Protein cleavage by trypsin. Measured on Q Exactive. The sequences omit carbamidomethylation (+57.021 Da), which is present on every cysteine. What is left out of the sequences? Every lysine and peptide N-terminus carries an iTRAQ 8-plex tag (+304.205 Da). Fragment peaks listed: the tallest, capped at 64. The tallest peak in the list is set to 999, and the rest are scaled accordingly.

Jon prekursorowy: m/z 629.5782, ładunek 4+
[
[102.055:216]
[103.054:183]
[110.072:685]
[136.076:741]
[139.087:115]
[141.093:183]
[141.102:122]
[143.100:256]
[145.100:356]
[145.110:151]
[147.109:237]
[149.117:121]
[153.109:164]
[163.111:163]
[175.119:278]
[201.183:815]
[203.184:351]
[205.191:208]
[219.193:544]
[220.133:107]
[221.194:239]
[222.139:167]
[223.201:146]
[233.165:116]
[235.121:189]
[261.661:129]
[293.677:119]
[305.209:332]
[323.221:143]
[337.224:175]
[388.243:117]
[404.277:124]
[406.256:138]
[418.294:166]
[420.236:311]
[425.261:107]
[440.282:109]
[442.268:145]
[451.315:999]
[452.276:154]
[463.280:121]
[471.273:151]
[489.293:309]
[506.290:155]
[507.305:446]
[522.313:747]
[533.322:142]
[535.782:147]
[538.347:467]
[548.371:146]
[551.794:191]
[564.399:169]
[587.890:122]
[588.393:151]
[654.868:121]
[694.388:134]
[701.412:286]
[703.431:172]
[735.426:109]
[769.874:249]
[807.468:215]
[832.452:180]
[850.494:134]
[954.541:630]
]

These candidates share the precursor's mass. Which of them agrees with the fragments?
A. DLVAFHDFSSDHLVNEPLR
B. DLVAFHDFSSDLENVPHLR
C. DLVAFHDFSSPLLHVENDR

The answer is B. Count of matched b and y ions: 7 for A, 11 for B and 6 for C.

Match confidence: 0.99
Annotation:
* 522.31 = y4
* 110.07 = Imm-H
* 420.24 = b1
* 175.12 = y1
* 769.87 = b11++
* 102.06 = Imm-E
* 551.79 = b7++
* 703.43 = b4
* 533.32 = b2
* 850.49 = b5
* 261.66 = y4++
* 735.43 = y6
* 425.26 = y3